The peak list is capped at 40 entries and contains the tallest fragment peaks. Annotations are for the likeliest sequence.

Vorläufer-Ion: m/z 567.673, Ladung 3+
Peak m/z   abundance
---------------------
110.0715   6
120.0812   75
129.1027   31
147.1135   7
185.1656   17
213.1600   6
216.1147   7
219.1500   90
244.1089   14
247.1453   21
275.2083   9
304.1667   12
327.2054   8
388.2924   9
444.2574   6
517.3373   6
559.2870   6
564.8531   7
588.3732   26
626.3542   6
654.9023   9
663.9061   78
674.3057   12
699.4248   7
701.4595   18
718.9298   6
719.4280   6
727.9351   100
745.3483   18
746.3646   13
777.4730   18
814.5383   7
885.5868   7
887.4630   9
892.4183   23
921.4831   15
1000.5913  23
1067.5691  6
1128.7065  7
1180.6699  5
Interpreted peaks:
| m/z | ion |
|---|---|
| 147.11 | y1 +K |
| 275.21 | y2 +K |
| 388.29 | y3 +L |
| 517.34 | y4 +E |
| 588.37 | y5 +A |
| 701.46 | y6 +I |
| 814.54 | y7 +L |
| 885.59 | y8 +A |
| 1128.71 | y10 +KD |
| 564.85 | y10^2+ |
| 663.91 | y12^2+ +PT |
| 699.42 | y13^2+ +A |
| 727.94 | y14^2+ +G |
| 777.47 | y15^2+ +V |
| 247.15 | b2 +FV |
| 304.17 | b3 +G |
| 887.46 | b9 |
| 129.10 | y1-H2O |
| 654.90 | y12-H2O^2+ |
| 718.93 | y14-H2O^2+ |
| 719.43 | y14-NH3^2+ |
| 219.15 | a2 |
| 327.21 | int PTK |
| 626.35 | int PTKDAL |
| 120.08 | F immonium |
First choice: FVGAPTKDALIAELKK
Match confidence: firm
Modified residues: none | Molecular formula: C79H133N19O22 | Bond coverage: 13 of 15 | From protein: Thioredoxin:Glutaredoxin:Thioredoxins/glutaredoxi n (MMP1635, Q6LWS1) | Protein positions: 65-80 | Organism: Methanococcus maripaludis | Precursor neutral mass: 1699.997 Da
Likely co-fragmented peptide: GWFADDTPAR, charge 2, m/z 568.27; its peaks: b2 244.11, y4 444.26, y5 559.29, y7 745.35, y8 892.42

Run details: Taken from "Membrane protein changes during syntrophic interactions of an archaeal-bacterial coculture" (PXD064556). Organisms in this study: Nitratidesulfovibrio vulgaris str. Hildenborough and Methanococcus maripaludis S2. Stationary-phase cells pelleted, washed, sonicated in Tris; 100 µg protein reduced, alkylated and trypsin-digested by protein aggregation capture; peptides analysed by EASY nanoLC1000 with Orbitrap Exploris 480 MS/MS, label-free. Proteolytic enzyme: trypsin. Instrument: Orbitrap Exploris 480 (fragmentation by HCD).